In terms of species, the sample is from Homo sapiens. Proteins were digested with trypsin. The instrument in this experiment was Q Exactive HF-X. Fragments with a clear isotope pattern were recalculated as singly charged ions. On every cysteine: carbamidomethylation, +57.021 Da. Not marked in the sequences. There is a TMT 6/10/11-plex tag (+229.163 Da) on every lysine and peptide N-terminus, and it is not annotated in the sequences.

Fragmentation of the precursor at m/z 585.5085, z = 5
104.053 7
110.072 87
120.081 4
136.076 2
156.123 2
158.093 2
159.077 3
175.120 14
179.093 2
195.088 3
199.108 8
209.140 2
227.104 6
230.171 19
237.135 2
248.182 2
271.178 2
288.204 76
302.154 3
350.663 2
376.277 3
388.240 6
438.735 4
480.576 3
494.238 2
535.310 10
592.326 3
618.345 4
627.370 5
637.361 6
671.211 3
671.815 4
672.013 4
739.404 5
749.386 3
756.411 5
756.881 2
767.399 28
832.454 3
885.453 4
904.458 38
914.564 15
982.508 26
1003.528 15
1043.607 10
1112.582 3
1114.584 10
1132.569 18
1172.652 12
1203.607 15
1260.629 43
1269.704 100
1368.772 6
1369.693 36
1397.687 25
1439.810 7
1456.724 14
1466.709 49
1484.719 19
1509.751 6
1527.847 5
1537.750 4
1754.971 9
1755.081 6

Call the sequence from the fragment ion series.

The 5+ precursor at m/z 585.5085 corresponds to a neutral mass of 2922.506 Da.

From the C-terminus, the y series, with water plus one proton (19.018) as its origin:
y1 175.120: +156.102 = R
y2 288.204: +113.084 = L/I
y 914.564: +626.360 = residues left unassigned
y 1043.607: +129.043 = E
y 1172.652: +129.045 = E
y 1269.704: +97.052 = P
y 1368.772: +99.068 = V
y 1439.810: +71.038 = A
Delta (MH+ - last y): 1483.70 = residues left unassigned

b series from the N-terminal end, starting value H+ (1.007):
b2 388.240: +387.233 = a gap that fits A + S, or G + T, after taking off the terminal +229.16 (order open)
b3 535.310: +147.070 = F
b5 767.399: +232.089 = a gap that fits M + T (order open)
b6 904.458: +137.059 = H
b7 1003.528: +99.070 = V
b8 1132.569: +129.041 = E
b9 1203.607: +71.038 = A
b10 1260.629: +57.022 = G
b11 1397.687: +137.058 = H
b12 1484.719: +87.032 = S

Result: <387.233>F<232.089>HVEAGHSAVPEE<626.360>LR, incomplete where a mass is shown. Read L as L or I.

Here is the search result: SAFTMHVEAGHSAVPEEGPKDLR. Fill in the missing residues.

- (+229.16)-SA: calculated 387.232, observed 387.233
- TM: calculated 232.088, observed 232.089
- GPK(+229.16)D: calculated 626.359, observed 626.360
Peptide mass: 2922.506 Da (calculated).

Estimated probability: 99%
Explained peaks: 1269.704 -> y9, 110.072 -> immonium H, 288.204 -> y2, 1466.709 -> b12-H2O, 1260.629 -> b10, 904.458 -> b6, 1369.693 -> a11, 767.399 -> b5, 1397.687 -> b11, 1484.719 -> b12, 230.171 -> intact tag, 1132.569 -> b8, 914.564 -> y6, 1003.528 -> b7, 1203.607 -> b9, 1456.724 -> a12, 175.120 -> y1, 1172.652 -> y8, 1043.607 -> y7, 535.310 -> b3, 199.108 -> int(PE-CO), 1439.810 -> y11, 104.053 -> immonium M, 1368.772 -> y10, 388.240 -> b2, 227.104 -> int(PE), 739.404 -> a5, 627.370 -> int(GPKD), 1537.750 -> b13-H2O, 618.345 -> b4-H2O, 120.081 -> immonium F, 749.386 -> b5-H2O, 159.077 -> int(SA), 832.454 -> y13++, 195.088 -> int(GH), 209.140 -> int(HV-CO), 158.093 -> y1-NH3, 271.178 -> y2-NH3, 237.135 -> int(HV)